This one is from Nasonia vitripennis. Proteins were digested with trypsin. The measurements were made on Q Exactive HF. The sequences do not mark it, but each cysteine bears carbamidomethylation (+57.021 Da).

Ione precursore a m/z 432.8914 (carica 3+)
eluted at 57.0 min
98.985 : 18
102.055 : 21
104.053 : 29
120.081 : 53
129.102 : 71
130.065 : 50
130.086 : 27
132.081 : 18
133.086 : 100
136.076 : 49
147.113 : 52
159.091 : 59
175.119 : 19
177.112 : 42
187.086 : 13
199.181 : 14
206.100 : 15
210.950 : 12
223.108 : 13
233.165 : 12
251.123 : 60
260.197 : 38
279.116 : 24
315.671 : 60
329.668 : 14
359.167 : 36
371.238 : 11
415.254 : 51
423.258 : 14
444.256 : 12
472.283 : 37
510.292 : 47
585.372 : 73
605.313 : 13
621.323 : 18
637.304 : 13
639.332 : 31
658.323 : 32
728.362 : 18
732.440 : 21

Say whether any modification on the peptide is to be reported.
None.

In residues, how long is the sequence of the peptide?
10 residues.

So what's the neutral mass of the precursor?
The expression (m/z − 1.00728) × 3 evaluates to 1295.652 Da.

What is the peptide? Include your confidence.
SDRLWESYLK
Confidence: 99%
Alternative assignments: none

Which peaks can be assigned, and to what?
129.102,y1-H2O
159.091,imm. W
147.113,y1
136.076,imm. Y
510.292,y4
260.197,y2
359.167,b3
658.323,b5
639.332,y5
130.086,y1-NH3
102.055,imm. E
621.323,y5-H2O
423.258,y3
329.668,b5++
605.313,y9++
Likely interfering peptide: MFITVPR, charge 2, m/z 432.24; its peaks: y1 175.119, b2 279.116, y3 371.238, y4 472.283, y5 585.372, y6 732.440